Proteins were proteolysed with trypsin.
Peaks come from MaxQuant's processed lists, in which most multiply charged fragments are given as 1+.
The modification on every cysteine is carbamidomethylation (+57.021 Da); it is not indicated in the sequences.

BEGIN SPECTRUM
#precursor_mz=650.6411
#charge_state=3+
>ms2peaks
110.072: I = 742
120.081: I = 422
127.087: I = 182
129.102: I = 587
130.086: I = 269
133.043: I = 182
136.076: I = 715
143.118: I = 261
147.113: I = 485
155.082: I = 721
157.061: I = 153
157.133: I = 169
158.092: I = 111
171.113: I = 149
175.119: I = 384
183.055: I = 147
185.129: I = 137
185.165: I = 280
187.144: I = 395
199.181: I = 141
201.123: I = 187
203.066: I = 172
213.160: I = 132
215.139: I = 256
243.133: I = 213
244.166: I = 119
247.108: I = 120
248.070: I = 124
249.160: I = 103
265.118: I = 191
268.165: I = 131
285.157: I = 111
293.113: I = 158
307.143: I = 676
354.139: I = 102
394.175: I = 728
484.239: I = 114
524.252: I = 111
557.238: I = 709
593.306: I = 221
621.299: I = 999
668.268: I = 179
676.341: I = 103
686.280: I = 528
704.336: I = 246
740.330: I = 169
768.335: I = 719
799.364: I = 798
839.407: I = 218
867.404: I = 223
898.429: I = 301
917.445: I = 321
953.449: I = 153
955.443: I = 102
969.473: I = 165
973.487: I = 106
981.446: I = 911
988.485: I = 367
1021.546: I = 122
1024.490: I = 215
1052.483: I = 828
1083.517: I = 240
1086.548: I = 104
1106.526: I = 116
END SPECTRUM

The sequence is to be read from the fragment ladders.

Given a precursor m/z of 650.6411 and a charge of 3+, the neutral mass equals 1948.901 Da.

The y ladder begins at 19.018 (water plus a proton) and is read from the C-terminus:
y1 147.113: +128.095 = K
y2 307.143: +160.030 = C(+57.02)
y3 394.175: +87.032 = S
y4 557.238: +163.063 = Y
y5 686.280: +129.042 = E
y6 799.364: +113.084 = L/I
y7 898.429: +99.065 = V
y8 969.473: +71.044 = A
y9 1083.517: +114.044 = N
Last y -> MH+ (whole peptide): 866.39 = residues not identified by this step

b ladder from the N-terminus, baseline proton = 1.007:
b2 155.082: +154.075 = a gap, perhaps G + P
b3 268.165: +113.083 = L/I
b5 484.239: +216.074 = a gap, perhaps D + T, or E + S
b6 621.299: +137.060 = H
b7 768.335: +147.036 = M(+15.99)
b8 867.404: +99.069 = V
b9 981.446: +114.042 = N
b10 1052.483: +71.037 = A

Partial sequence: [154.075]L[216.074]HM(ox)VNAVLEYSCK. Read L as L or I.

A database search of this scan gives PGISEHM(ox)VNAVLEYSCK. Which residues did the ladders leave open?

PG weighs 154.074, for the gap of 154.075.
SE weighs 216.075, for the gap of 216.074.
The peptide's calculated mass is 1948.902 Da.

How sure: confident
Ions assigned: {"621.299": "b6+", "981.446": "b9+", "1052.483": "b10+", "799.364": "y6+", "110.072": "immonium H", "394.175": "y3+", "155.082": "b2+", "768.335": "b7+", "136.076": "immonium Y", "557.238": "y4+", "307.143": "y2+", "129.102": "y1-H2O+", "686.280": "y5+", "147.113": "y1+", "988.485": "b10-CH4SO+", "917.445": "b9-CH4SO+", "898.429": "y7+", "185.165": "internal VL-CO", "130.086": "y1-NH3+", "143.118": "internal GI-CO", "215.139": "internal LE-CO", "704.336": "b7-CH4SO+", "1083.517": "y9+", "867.404": "b8+", "593.306": "a6+", "839.407": "a8+", "1024.490": "a10+", "243.133": "internal LE", "265.118": "internal EY-CO", "201.123": "internal IS", "127.087": "a2+", "133.043": "immonium C(cam)", "668.268": "y5-H2O+", "969.473": "y8+", "293.113": "internal EY", "953.449": "a9+", "171.113": "internal GI", "213.160": "internal VL", "268.165": "b3+", "248.070": "internal SC", "484.239": "b5+", "285.157": "internal VNA", "354.139": "internal SEH"}